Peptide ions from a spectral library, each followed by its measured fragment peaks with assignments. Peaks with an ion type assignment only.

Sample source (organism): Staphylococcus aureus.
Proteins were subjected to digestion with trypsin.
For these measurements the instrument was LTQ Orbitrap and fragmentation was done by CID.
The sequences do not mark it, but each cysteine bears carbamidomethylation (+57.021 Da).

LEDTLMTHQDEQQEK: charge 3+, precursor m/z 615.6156
m_z:215.139 | rel:44 | ion:a2,
m_z:243.134 | rel:64 | ion:b2,
m_z:358.159 | rel:18 | ion:b3,
m_z:459.208 | rel:14 | ion:b4,
m_z:521.235 | rel:17 | ion:y8++,
m_z:571.758 | rel:54 | ion:y9++,
m_z:609.612 | rel:27 | ion:precursor-H2O+++,
m_z:637.278 | rel:117 | ion:y10++,
m_z:693.820 | rel:48 | ion:y11++,
m_z:694.320 | rel:58 | ion:y11++ M+1,
m_z:744.342 | rel:87 | ion:y12++,
m_z:792.852 | rel:101 | ion:y13-H2O++,
m_z:801.857 | rel:1000 | ion:y13++,
m_z:857.373 | rel:44 | ion:y14-H2O++,
m_z:866.378 | rel:168 | ion:y14++
Estimated confidence: 0.99